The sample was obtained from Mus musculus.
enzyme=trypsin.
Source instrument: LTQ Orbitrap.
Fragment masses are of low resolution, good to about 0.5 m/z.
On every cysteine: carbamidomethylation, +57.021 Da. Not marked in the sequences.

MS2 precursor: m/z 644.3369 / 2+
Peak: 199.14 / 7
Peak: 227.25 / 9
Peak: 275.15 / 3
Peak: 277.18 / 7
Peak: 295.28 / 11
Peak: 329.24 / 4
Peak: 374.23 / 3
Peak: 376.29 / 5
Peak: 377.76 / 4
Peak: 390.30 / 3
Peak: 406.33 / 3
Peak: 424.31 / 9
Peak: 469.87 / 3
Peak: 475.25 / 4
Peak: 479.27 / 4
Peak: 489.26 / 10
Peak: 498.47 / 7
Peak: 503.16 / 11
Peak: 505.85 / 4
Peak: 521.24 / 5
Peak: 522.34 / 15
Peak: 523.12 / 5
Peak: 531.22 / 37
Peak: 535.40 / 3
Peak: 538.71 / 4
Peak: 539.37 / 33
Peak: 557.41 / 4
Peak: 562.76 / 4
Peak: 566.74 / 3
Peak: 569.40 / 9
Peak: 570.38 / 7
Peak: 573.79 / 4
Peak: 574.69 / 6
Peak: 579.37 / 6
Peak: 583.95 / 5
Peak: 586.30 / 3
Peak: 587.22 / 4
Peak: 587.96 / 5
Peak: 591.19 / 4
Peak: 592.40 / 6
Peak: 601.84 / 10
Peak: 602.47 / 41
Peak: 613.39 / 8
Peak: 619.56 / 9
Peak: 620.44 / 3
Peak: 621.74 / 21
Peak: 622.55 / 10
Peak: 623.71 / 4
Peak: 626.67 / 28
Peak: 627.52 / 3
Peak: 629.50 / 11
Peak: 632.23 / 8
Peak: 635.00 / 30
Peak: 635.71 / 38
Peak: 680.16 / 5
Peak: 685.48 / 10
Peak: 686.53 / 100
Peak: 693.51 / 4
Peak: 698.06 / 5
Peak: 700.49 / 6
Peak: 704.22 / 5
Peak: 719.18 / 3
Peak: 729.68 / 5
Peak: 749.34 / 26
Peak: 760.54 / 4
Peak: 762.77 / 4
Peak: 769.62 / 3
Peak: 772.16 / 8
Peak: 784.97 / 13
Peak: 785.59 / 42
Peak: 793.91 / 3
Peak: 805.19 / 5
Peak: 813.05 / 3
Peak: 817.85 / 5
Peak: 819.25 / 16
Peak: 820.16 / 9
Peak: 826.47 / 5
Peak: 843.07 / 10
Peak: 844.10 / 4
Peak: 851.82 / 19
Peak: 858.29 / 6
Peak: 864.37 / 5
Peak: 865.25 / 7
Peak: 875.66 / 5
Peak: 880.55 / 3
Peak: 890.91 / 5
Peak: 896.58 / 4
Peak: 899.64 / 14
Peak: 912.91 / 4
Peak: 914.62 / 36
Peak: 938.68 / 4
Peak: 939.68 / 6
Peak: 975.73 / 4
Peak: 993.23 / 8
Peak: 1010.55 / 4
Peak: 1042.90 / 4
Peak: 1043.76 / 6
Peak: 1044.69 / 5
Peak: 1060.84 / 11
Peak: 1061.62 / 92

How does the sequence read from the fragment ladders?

Precursor (2+) at m/z 644.3369: neutral mass 1286.659 Da.

Start at 19.018 (water plus a proton) and follow the y series from the C-terminus:
y2 295.28: +276.26 = possibly E + F, or E + M(+15.99), or L/I + Y (order not shown)
y3 424.31: +129.03 = E
y4 539.37: +115.06 = D
y5 686.53: +147.16 = F
y6 785.59: +99.06 = V
y7 914.62: +129.03 = E
y8 1061.62: +147.00 = F
Last y ion to MH+: 226.05 = possibly E + P, or L/I + L/I (order not shown)

Series: b; read from: N-terminus; start: a proton (1.007):
b2 227.25: +226.24 = possibly E + P, or L/I + L/I (order not shown)
b3 374.23: +146.98 = F
b4 503.16: +128.93 = E
b5 602.47: +99.31 = V
b6 749.34: +146.87 = F

What the steps support is <gap 226.24>FEVFDE<gap 276.26>; they leave the rest open.

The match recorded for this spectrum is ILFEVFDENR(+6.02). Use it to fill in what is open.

IL accounts for the 226.24 gap (calc. 226.168).
NR(+6.02) accounts for the 276.26 gap (calc. 276.164).
Its calculated mass is 1286.660 Da, and the precursor gives 1286.659.

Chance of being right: 95%
Peak annotations:
mz,ion
227.25,b2
295.28,y2
374.23,b3
406.33,y3-H2O
424.31,y3
503.16,b4
522.34,y4-NH3 or y8-H2O^2+
531.22,y8^2+
539.37,y4
602.47,b5
635.71,precursor-H2O^2+
686.53,y5
749.34,b6
785.59,y6
896.58,y7-H2O
914.62,y7
1061.62,y8